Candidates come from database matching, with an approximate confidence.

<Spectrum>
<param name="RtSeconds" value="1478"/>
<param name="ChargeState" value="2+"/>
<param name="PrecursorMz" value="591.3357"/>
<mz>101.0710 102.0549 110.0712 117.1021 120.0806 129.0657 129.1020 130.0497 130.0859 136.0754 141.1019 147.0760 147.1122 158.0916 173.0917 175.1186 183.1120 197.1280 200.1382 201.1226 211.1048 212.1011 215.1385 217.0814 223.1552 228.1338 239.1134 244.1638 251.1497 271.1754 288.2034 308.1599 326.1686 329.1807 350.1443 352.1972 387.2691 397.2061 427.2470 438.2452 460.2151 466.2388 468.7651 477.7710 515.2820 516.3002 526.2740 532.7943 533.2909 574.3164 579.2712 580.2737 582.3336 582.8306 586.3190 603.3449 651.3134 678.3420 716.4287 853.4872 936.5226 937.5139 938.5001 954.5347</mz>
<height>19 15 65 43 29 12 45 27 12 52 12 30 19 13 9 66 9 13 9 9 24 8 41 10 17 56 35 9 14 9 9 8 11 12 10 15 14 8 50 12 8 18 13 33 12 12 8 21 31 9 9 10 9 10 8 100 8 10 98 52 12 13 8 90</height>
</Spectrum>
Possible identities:
#1 VQTHISEVIR - 0.99
Molecular formula: C51H88N16O16; Calculated monoisotopic mass: 1180.6564 Da; Precursor error: +0.4 ppm; Bonds covered: 7 of 9; Organism: Homo sapiens; Measured neutral mass: 1180.657 Da
Matched peaks:
603.34 y(5)
716.43 y(6)
954.53 y(8)
175.12 y(1)
110.07 imm. H
228.13 b(2)
853.49 y(7)
427.25 y(7)++
239.11 int(TH)
477.77 y(8)++
533.29 y(9)-NH3++
211.10 b(2)-NH3
532.79 y(9)-H2O++
101.07 imm. Q
466.24 b(4)
223.16 int(HI-CO)
352.20 int(THI)
102.05 imm. E
251.15 int(HI)
387.27 y(3)
158.09 y(1)-NH3
468.77 y(8)-H2O++
937.51 y(8)-NH3
438.25 a(4)
329.18 b(3)
936.52 y(8)-H2O
582.83 p-H2O++ isotope
217.08 int(SE)
201.12 int(IS)
183.11 int(IS-H2O)
271.18 y(2)-NH3
200.14 a(2)
288.20 y(2)
582.33 p-H2O++
586.32 y(5)-NH3

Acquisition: The sample was prepared from Homo sapiens. Experimental condition: run type: fraction series; strain: MHCC97H; material: cells; health: hepatocellular carcinoma; method: Q Exactive, data-dependent LC-MS/MS. Fragmented using HCD.